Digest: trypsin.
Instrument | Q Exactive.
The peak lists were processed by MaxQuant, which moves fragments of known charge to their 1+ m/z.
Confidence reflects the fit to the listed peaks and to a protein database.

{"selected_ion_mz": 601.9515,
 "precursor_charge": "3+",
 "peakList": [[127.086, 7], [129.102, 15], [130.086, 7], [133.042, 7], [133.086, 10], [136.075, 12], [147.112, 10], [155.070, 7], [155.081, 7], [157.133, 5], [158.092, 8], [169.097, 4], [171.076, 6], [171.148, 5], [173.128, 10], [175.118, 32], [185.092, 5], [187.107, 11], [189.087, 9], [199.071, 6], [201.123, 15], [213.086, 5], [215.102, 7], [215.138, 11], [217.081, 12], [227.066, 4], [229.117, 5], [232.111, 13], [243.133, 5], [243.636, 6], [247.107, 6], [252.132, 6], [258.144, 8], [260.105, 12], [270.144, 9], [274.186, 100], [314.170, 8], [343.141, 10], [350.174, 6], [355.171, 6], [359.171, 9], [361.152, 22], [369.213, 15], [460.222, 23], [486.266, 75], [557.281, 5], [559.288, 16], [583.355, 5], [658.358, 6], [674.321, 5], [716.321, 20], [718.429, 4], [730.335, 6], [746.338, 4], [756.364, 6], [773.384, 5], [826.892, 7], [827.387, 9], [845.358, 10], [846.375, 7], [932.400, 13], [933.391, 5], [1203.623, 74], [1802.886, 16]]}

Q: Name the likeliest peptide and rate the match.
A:
1. VTC(+57.02)VVVDVSEEEPDVQ: very high, 99%

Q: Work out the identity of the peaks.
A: 133.042 (immonium C(cam)), 173.128 (a2), 201.123 (b2), 229.117 (y2-NH3), 343.141 (b3-H2O), 361.152 (b3), 460.222 (b4), 559.288 (b5), 658.358 (b6), 773.384 (b7), 845.358 (y7)

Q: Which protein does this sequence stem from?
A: Ig gamma-2B chain C region (Igh-1a, P20761), residues 145 to 160 (other genes whose proteins hold it: 3).

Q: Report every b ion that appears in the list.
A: b2, b3, b4, b5, b6 and b7.